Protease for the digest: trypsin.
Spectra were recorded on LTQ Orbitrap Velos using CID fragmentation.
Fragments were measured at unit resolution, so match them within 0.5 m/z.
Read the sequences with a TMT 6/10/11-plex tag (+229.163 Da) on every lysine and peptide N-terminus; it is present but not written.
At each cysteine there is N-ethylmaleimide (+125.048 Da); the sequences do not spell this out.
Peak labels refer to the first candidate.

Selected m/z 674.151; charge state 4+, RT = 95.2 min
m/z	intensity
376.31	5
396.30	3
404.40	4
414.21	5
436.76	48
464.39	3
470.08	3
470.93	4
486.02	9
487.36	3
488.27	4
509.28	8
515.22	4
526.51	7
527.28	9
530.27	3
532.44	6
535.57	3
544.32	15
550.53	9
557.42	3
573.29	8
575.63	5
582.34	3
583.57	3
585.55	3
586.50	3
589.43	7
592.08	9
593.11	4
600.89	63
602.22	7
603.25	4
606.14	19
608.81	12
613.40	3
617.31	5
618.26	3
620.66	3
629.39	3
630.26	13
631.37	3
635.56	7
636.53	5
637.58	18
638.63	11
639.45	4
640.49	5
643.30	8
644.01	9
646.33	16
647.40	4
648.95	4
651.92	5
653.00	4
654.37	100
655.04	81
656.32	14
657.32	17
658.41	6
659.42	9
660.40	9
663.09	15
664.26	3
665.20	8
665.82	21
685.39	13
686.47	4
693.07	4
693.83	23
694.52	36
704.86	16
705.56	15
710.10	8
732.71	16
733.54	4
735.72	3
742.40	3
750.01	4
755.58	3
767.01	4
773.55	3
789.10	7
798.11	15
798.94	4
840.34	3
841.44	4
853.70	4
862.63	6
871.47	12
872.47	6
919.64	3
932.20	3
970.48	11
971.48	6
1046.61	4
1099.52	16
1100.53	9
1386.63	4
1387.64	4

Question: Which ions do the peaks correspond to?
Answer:
- y1, 376.31
- y8^3+, 436.76
- a3 or y3-H2O, 544.32
- y7^2+, 606.14
- y8^2+, 654.37
- a4, 657.32
- y4, 659.42
- b4, 685.39
- b4 isotope, 686.47
- b9^2+, 693.83
- y9^2+, 704.86
- y10^2+, 798.11
- y11^2+, 862.63
- b5, 871.47
- b5 isotope, 872.47
- b6, 970.48
- b6 isotope, 971.48
- b7, 1099.52
- b7 isotope, 1100.53
- b9, 1386.63
- b9 isotope, 1387.64

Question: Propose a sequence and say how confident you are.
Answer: DNLLWVEWTPPPKPVSK, high, 99%

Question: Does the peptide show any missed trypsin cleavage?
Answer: Missed sites: 0.

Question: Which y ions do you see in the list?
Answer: y1, y4, y7, y8, y9, y10 and y11.

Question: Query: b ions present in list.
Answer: b4, b5, b6, b7 and b9.

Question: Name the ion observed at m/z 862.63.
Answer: What appears at m/z 862.63 is y11^2+, namely the last 11 residues (EWTPPPKPVSK), charge 2+.